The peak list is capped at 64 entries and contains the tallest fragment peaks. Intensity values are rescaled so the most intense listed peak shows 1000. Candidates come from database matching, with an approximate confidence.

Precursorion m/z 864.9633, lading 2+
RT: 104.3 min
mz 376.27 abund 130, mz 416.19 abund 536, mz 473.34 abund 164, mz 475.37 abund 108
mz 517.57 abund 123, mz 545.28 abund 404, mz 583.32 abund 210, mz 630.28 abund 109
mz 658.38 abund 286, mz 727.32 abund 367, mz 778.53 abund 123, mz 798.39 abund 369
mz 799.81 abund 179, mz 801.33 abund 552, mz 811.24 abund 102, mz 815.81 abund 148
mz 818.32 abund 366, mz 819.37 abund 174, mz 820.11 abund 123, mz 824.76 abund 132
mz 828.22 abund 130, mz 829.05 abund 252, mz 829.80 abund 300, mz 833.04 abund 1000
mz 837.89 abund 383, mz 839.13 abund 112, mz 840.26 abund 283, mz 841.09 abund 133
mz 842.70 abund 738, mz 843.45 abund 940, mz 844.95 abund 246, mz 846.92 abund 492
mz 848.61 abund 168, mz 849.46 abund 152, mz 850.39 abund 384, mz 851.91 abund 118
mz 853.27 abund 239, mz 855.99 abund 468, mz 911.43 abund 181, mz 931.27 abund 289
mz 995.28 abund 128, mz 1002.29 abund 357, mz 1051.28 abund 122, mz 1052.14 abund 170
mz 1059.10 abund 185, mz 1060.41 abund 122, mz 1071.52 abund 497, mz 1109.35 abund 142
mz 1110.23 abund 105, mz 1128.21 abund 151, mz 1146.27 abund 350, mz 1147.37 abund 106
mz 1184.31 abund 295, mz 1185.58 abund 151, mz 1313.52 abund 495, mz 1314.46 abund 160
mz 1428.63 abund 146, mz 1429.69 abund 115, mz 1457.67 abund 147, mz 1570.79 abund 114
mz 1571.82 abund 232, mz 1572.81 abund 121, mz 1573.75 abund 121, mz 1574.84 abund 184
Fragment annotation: 416.19 -> b2; 1071.52 -> y10; 1313.52 -> y12; 855.99 -> precursor-H2O++; 545.28 -> b3; 798.39 -> y8; 727.32 -> y7; 818.32 -> b5; 1002.29 -> b7; 1146.27 -> b9; 931.27 -> b6; 658.38 -> b4; 583.32 -> y5; 911.43 -> y9; 819.37 -> b5 isotope; 1314.46 -> y12 isotope; 1457.67 -> b12; 1428.63 -> y13; 1429.69 -> y13 isotope; 630.28 -> a4; 1147.37 -> b9 isotope
Peptide call: (+229.16)-ADEIC(+57.02)IAGSPLTPR (prob. 99%)
Mods: a TMT 6/10/11-plex tag on the N-terminus and carbamidomethylation on C5
Calculated monoisotopic mass: 1727.9079 Da
Explained intensity: 37%
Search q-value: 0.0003
Protein: Retinoblastoma-like protein 2 (RBL2, Q08999)
Protein positions: 631-644
Residues whose order the peaks leave open: G8-S9, P10-T12, P13-R14

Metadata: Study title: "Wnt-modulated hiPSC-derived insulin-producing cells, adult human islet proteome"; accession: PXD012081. Sample species: Homo sapiens. Proteins were cut into peptides with trypsin. Acquisition details: instrument Orbitrap Fusion, fragmentation CID. MS2 resolution: low (0.5 m/z tolerance).